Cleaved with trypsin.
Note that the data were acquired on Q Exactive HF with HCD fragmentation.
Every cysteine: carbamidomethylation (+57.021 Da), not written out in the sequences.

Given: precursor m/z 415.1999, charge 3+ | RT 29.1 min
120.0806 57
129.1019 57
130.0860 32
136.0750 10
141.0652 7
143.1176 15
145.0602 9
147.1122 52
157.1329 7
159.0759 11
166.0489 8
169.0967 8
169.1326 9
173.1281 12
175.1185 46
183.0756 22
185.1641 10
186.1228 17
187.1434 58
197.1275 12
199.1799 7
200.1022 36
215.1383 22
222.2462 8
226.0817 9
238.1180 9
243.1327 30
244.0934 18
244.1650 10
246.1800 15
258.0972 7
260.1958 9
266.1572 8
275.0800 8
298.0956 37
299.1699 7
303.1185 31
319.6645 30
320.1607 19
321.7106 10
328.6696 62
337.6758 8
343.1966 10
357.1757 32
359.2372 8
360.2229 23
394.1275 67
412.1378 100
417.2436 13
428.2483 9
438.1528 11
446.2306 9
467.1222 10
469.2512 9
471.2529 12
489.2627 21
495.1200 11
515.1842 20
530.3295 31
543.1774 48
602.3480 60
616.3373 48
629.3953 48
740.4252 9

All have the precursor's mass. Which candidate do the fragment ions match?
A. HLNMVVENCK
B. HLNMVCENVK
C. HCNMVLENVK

C: HCNMVLENVK. b and y ions matched in the spectrum: 1 for A, 4 for B and 8 for C.

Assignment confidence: 99%
Interpreted peaks: 129.1019 is y1-H2O, 130.0860 is y1-NH3, 147.1122 is y1, 246.1800 is y2, 298.0956 is b2, 343.1966 is y3-NH3, 357.1757 is internal LEN, 360.2229 is y3, 394.1275 is b3-H2O, 412.1378 is b3, 471.2529 is y4-H2O, 489.2627 is y4, 515.1842 is a4, 543.1774 is b4, 602.3480 is y5